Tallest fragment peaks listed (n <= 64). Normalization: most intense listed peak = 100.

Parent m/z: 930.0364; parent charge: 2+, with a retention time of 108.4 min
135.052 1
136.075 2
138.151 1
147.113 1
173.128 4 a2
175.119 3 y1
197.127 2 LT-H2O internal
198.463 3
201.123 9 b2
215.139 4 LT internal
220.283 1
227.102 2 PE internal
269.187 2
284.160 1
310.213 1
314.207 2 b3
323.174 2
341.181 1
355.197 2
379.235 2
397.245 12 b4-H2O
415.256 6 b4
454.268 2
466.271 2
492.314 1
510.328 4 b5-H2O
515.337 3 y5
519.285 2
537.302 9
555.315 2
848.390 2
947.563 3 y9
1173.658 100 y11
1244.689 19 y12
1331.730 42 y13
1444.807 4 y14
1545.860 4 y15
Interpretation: SLLTLSAPEFTALIGGLR (very strong, 99%)
Formula: C85H143N21O25
Calculated mass: 1858.0564 Da
Mass error: +1.0 ppm
Share of listed intensity explained: 84%
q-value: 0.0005
Source protein: Catalase-peroxidase (katG, A0A8S8ZXI8)
Location: 579-596
Species: Sordaria macrospora
Precursor neutral mass: 1858.058 Da
Residues the ladder does not order: S1-L2, P8-E9, F10-L13, I14-L17

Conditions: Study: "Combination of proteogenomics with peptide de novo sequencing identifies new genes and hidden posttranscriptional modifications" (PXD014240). Organism(s): Sordaria macrospora. Digestion was done with trypsin.